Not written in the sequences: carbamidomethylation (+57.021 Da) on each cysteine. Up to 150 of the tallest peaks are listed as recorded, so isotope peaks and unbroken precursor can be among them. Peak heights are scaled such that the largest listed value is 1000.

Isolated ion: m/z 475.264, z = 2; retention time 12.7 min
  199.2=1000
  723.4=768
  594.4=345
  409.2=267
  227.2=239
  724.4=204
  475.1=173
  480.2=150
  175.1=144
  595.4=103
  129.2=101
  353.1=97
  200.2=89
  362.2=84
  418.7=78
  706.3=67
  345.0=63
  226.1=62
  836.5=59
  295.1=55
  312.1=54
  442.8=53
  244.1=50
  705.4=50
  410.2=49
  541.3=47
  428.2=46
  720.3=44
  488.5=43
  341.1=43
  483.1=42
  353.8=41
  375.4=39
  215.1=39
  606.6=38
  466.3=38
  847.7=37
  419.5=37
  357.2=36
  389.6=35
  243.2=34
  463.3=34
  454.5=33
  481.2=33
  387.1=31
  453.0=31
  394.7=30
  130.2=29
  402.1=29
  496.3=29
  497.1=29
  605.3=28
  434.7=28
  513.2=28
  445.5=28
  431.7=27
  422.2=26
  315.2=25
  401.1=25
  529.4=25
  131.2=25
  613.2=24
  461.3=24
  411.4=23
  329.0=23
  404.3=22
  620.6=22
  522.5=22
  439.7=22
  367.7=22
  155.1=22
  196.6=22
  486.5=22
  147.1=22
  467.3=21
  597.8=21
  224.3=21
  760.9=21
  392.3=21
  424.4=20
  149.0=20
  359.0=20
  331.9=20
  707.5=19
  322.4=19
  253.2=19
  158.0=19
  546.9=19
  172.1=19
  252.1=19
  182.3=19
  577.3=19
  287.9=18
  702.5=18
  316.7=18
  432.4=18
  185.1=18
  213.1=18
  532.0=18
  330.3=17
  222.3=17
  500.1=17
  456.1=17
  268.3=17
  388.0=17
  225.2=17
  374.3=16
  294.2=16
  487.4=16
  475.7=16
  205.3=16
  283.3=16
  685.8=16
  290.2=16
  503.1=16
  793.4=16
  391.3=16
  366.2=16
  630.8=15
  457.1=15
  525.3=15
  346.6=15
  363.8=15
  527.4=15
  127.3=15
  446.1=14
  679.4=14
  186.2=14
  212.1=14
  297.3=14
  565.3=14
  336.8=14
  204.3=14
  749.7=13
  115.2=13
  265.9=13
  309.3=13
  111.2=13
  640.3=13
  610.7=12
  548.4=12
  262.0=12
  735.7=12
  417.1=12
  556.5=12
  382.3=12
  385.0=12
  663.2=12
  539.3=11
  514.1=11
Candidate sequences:
* LIENAPHR - 0.99
Modified residues: none
Monoisotopic mass: 948.5141 Da
Share of listed intensity explained: 53%
Order not fixed by the main ion series: none
Fragment ions: 175.1 y1; 312.1 y2; 409.2 y3; 480.2 y4; 594.4 y5; 723.4 y6; 362.2 y6^2; 836.5 y7; 227.2 b2; 541.3 b5; 295.1 y2-NH3; 705.4 y6-H2O; 353.1 y6-H2O^2; 199.2 a2; 410.2 y3 M+1; 481.2 y4 M+1; 595.4 y5 M+1; 724.4 y6 M+1

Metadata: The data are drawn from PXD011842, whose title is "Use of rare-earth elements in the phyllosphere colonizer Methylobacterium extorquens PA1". The sample was taken from Methylorubrum extorquens PA1. Experimental condition: strain: PA1; material: bacterial cells; setting: in planta (Arabidopsis thaliana phyllosphere). Proteins were cut into peptides with trypsin. Peptides were fragmented with HCD and the spectra were recorded on Orbitrap Fusion. Fragment m/z values are accurate only to about 0.5.